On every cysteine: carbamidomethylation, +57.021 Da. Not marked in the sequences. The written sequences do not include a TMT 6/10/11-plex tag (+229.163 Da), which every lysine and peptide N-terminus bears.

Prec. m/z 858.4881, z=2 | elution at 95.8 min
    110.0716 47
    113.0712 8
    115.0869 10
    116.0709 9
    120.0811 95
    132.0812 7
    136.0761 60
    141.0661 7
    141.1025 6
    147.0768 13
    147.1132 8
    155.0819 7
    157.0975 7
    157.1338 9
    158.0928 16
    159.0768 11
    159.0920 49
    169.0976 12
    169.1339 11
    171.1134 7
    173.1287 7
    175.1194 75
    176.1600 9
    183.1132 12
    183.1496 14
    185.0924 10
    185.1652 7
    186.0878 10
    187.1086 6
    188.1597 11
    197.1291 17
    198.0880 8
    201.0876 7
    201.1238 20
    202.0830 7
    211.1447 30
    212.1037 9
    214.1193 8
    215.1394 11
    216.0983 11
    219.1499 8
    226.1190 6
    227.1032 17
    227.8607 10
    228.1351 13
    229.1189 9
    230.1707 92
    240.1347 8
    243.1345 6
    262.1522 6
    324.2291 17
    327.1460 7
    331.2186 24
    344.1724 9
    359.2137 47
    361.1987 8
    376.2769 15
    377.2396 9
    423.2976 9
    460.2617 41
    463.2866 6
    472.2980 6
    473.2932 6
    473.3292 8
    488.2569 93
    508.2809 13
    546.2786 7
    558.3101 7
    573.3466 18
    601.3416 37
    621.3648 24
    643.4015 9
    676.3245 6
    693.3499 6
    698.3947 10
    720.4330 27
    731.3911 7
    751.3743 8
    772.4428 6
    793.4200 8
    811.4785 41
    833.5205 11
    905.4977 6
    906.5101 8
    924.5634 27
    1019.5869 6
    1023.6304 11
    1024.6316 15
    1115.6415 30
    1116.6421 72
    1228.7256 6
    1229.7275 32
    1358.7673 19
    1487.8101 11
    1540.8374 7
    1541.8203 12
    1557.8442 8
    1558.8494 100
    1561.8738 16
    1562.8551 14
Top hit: EELPLIVFANWR
Match probability: 99%
Chemical formula: C79[13C]4H127N18[15N]O20 | Explained intensity: 43% | Bond coverage: 10 of 11 | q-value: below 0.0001 | Protein: Acetyl-CoA carboxylase, isoform A (Acc, A1Z784) | Position in protein: 2167-2178
Fragment matches:
120.0811  immonium F
158.0928  y1-NH3
159.0920  immonium W
175.1194  y1
230.1707  whole tag
324.2291  internal-LPL
331.2186  a1
344.1724  y2-NH3
359.2137  b1
361.1987  y2
423.2976  internal-PLIV
460.2617  a2
488.2569  b2
546.2786  y4
573.3466  a3
601.3416  b3
676.3245  y5-NH3
693.3499  y5
698.3947  b4
811.4785  b5
905.4977  y7
924.5634  b6
1023.6304  b7
1115.6415  y9
1228.7256  y10

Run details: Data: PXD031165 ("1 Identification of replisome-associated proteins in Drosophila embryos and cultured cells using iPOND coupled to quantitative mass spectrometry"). Biological source: Drosophila melanogaster. EdU pulse (about 10 min) or thymidine chase (30 min), formaldehyde fixation, click biotinylation, streptavidin capture; trypsin digestion, TMT10plex labelling, MudPIT LC-MS/MS on Exploris 480 (embryos) or Q Exactive HF (S2 cells), Proteome Discoverer search results. Recorded for this sample: extract: iPOND streptavidin pull-down of EdU-labelled nascent chromatin; multiplexed conditions: EdU pulse and thymidine chase replicates. Proteolysis: trypsin. The fragments were produced by HCD.